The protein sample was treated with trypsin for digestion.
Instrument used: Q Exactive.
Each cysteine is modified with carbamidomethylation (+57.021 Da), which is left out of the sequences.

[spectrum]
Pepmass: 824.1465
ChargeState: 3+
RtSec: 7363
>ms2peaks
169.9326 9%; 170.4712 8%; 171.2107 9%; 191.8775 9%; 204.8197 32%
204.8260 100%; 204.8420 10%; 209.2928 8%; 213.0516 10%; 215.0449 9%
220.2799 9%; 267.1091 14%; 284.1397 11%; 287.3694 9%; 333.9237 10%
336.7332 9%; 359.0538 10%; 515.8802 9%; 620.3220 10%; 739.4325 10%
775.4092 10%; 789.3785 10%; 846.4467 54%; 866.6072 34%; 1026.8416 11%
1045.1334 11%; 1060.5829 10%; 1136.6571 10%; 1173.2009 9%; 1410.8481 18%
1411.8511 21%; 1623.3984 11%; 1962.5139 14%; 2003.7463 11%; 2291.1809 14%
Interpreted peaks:
y8 866.6072
y12 1410.8481
b2 +HE 267.1091
b8 775.4092
b9 +A 846.4467
b11 +IT 1060.5829
y20-H2O++ 1045.1334
y12 iso1 1411.8511
Match: HEPVGVVGAITPWNFPLALLVLK (60%); else anything else (40%)